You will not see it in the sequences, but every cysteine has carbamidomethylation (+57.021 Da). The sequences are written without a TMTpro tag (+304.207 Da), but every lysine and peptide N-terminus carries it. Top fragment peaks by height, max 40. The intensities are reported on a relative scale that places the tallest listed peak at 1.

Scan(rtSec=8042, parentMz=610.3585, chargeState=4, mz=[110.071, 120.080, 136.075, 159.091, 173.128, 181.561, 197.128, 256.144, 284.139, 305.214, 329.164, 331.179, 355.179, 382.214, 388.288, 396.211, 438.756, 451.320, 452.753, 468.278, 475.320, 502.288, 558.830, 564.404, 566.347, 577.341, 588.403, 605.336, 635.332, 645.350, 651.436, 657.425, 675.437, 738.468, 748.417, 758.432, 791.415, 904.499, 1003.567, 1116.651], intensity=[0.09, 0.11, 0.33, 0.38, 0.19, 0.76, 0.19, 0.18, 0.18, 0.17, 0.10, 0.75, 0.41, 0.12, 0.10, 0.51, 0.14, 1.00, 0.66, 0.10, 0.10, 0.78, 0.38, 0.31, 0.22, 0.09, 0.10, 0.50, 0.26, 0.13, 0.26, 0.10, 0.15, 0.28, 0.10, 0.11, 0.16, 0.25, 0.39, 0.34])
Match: YHWLVLPWTSISSLK (firm, 99%)
Chemical formula: C106[13C]14H182N22[15N]4O27
Calculated monoisotopic mass: 2437.4019 Da
Explained intensity: 64%
Bonds covered: 10 of 14
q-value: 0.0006
Organism: Homo sapiens
Order taken from the database: P7-I11
Annotated peaks: imm(H) = 110.071; imm(Y) = 136.075; imm(W) = 159.091; PW-CO internal = 256.144; PW internal = 284.139; tag ion = 305.214; b3++ = 396.211; y1 = 451.320; b4++ = 452.753; b1 = 468.278; b5++ = 502.288; b6++ = 558.830; y2 = 564.404; a2 = 577.341; b2 = 605.336; y3 = 651.436; y4 = 738.468; b3 = 791.415; b4 = 904.499; b5 = 1003.567; b6 = 1116.651

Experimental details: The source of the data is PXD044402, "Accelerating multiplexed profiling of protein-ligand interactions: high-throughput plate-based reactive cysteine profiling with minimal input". The sample comes from Homo sapiens. HEK293T lysate (10–20 µg) treated with compounds (50 µM, 1 h), DBIA probe labelling, SP3 one-pot digestion (Lys-C/trypsin), TMT 18-plex labelling, streptavidin enrichment of probe-labelled cysteine peptides, fractionation, Orbitrap Eclipse LC-MS/MS. Recorded for this sample: strain: HEK293T; material: cell lysate; extract: DBIA-labelled cysteine peptides, streptavidin enrichment. Digestion: trypsin. The spectra come from Orbitrap Eclipse, and fragmentation was by HCD.